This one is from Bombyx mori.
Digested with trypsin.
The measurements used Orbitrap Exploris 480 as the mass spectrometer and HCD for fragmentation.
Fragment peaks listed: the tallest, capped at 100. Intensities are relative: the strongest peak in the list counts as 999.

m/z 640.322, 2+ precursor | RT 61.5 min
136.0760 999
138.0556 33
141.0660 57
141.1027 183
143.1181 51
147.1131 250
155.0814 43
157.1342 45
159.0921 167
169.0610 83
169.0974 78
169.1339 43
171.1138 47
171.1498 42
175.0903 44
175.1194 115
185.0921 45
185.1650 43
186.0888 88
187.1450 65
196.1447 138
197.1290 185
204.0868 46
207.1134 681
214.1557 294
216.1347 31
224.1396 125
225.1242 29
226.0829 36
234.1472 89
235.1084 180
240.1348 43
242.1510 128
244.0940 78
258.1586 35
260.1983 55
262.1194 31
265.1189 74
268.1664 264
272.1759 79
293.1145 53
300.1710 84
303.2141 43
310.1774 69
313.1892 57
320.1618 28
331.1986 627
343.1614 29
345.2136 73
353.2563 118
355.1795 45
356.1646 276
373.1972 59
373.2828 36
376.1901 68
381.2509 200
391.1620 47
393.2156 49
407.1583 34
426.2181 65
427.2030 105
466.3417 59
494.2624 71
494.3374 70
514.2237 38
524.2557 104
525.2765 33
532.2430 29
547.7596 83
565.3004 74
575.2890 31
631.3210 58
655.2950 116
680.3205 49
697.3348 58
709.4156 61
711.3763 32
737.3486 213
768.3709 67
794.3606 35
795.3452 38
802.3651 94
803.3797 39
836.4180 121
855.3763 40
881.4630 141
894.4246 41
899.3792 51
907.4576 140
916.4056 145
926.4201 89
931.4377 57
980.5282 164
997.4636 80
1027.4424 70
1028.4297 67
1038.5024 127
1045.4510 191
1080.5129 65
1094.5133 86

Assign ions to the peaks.
- 147.1131: y1
- 234.1472: y2
- 331.1986: y3
- 494.2624: y4
- 565.3004: y5
- 737.3486: y7
- 836.4180: y8
- 907.4576: y9
- 1038.5024: y10
- 242.1510: b2
- 216.1347: y2-18
- 313.1892: y3-18
- 224.1396: b2-18
- 225.1242: b2-17
- 355.1795: b3-18
- 356.1646: b3-17
- 426.2181: b4-18
- 427.2030: b4-17
- 697.3348: b7-18
- 768.3709: b8-18
- 931.4377: b9-18
- 214.1557: a2
- 631.3210: prec-18^2+
- 143.1181: internal AV-28
- 171.1138: internal AV
- 185.0921: internal PS
- 207.1134: internal AY-28
- 235.1084: internal AY
- 244.0940: internal GDA
- 343.1614: internal AVGD
- 407.1583: internal GDAY
- 136.0760: imm. Y

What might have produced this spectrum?
#1 QLMAVGDAYPSK (99%)